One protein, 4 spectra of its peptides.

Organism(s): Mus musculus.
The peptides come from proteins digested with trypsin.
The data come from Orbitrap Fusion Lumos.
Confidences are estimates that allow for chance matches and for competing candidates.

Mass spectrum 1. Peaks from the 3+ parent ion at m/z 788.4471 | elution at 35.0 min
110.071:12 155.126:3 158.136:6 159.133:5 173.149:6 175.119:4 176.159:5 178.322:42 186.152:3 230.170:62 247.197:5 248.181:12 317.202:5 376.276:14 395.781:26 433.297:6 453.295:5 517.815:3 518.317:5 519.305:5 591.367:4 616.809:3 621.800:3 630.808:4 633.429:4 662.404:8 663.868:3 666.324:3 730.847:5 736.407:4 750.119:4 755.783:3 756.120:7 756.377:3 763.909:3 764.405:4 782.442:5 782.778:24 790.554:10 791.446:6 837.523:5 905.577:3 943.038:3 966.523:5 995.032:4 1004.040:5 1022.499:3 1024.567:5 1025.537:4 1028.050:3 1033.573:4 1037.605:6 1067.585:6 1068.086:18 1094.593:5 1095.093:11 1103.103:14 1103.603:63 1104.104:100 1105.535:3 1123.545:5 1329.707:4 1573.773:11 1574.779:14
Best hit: [+229.1629]-SYK[+229.1629]AEYEEDK[+229.1629]GK[+229.1629] - high, 99%
Identified fragments: cleaved tag (230.170), b1 (317.202), y1 (376.276), y3^2 (395.781), y2 (433.297), y4^2 (453.295), y5^2 (517.815), b5^2 (519.305), y7^2 (663.868), y9^2 (763.909), y9^2 13C (764.405), precursor-H2O^3 (782.442), precursor-NH3^3 (782.778), y3 (790.554), b3 (837.523), y4 (905.577), b5 (1037.605), b7 (1329.707), b9 (1573.773), b9 13C (1574.779)

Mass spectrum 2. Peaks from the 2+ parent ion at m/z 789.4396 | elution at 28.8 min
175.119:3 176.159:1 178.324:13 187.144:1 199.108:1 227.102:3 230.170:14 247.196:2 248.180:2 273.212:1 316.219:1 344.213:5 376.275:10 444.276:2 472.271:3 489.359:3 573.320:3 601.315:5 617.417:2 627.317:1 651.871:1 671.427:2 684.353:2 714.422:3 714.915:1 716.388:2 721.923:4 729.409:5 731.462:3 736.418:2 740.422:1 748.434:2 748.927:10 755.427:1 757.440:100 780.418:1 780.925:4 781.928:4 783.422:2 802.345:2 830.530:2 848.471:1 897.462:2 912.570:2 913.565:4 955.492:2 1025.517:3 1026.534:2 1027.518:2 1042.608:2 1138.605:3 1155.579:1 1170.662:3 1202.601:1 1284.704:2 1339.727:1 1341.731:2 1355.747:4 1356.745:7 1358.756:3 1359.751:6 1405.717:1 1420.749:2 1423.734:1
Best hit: [+229.1629]-NQEM[+15.9949]VNQIK[+229.1629] - high, 99%
Identified fragments: cleaved tag (230.170), a1 (316.219), b1 (344.213), y1 (376.275), a2 (444.276), b2 (472.271), y2 (489.359), a3 (573.320), b3 (601.315), y3 (617.417), b4-CH4SO (684.353), y4 (731.462), precursor-CH4SO^2 (757.440), precursor-NH3^2 (780.925), b5-CH4SO (783.422), y5 (830.530), b6-CH4SO (897.462), y6-CH4SO (913.565), b7-CH4SO (1025.517), y7-CH4SO (1042.608), b8-CH4SO (1138.605), y8-CH4SO (1170.662), b8 (1202.601)

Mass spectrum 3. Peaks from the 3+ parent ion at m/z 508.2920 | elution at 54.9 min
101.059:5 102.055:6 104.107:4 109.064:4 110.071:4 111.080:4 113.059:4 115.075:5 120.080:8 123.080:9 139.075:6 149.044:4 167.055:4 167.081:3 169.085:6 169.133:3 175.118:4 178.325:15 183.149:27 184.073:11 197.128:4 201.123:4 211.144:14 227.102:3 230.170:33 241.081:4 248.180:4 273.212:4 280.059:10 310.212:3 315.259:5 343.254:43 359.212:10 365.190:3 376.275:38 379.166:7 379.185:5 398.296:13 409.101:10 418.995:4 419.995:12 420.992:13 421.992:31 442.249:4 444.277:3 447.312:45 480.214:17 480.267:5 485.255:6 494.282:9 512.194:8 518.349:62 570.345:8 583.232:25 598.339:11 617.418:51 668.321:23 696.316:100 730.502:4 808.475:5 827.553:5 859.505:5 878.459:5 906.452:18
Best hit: [+229.1629]-S[+79.9663]DAIPIVAAK[+229.1629] - high, 99%
Identified fragments: int(IP-CO) (183.149), int(IP) (211.144), cleaved tag (230.170), int(PIV) (310.212), y1 (376.275), y2 (447.312), b3-H3PO4 (485.255), b2 (512.194), y3 (518.349), b3 (583.232), b4-H3PO4 (598.339), y4 (617.418), a4 (668.321), b4 (696.316), y5 (730.502), b6-H3PO4 (808.475), y6 (827.553), a6 (878.459), b6 (906.452)

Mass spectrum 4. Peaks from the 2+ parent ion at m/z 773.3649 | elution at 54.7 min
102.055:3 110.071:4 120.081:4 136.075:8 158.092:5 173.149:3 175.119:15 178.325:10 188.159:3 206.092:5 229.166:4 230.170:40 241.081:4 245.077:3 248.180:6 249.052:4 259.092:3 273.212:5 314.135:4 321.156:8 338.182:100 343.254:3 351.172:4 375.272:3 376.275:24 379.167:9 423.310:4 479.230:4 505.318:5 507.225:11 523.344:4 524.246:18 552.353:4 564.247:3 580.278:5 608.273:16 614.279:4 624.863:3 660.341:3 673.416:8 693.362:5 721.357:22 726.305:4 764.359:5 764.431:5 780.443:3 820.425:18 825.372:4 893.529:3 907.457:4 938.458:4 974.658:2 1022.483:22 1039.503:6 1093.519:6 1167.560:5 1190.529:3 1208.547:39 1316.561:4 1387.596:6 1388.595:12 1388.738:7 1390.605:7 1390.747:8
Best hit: [+229.1629]-C[+45.9877]QTLVSDADYR - high, 99%
Identified fragments: imm(Y) (136.075), y1-NH3 (158.092), y1 (175.119), cleaved tag (230.170), y2-NH3 (321.156), y2 (338.182), a1 (351.172), b1 (379.167), a2 (479.230), b2 (507.225), y4 (524.246), a3 (580.278), b3 (608.273), a4 (693.362), b4 (721.357), y6 (726.305), precursor-H2O^2 (764.359), b5 (820.425), y7 (825.372), b6 (907.457), y8 (938.458), b7 (1022.483), y9 (1039.503), b8 (1093.519), y10 (1167.560), b9-H2O (1190.529), b9 (1208.547)

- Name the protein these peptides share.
  Nebulin (Neb, A0A571BF58).